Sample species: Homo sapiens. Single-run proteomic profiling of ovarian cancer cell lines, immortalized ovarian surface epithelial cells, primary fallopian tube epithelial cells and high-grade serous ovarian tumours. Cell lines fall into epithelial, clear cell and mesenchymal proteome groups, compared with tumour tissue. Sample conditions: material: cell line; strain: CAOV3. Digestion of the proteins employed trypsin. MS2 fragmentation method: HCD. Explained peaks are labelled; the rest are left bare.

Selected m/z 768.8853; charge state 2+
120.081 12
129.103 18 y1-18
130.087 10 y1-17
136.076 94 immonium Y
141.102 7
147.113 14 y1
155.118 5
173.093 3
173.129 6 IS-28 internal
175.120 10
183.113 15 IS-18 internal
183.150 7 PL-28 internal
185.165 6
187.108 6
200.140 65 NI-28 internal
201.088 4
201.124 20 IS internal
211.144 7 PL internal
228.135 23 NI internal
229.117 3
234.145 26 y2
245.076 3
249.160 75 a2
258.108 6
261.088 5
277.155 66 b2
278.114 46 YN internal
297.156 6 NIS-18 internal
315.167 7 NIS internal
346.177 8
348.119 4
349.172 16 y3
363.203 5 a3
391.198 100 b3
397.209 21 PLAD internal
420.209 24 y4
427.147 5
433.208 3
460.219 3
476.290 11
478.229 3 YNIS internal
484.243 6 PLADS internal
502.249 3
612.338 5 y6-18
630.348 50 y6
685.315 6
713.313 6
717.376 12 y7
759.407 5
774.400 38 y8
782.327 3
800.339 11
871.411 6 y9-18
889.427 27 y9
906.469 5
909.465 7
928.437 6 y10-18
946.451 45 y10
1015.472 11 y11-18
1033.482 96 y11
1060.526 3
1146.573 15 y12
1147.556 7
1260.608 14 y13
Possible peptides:
1. IYNISGN[Deamidated]GSPLADSK, 99%
PTMs: deamidation on N7
Molecular formula: C66H105N17O25
Precursor error: +6.0 ppm
Share of listed intensity explained: 86%
Backbone bonds with an ion: 12 of 14
Observed mass: 1535.756 Da
Order taken from the database: I1-Y2, P10-L11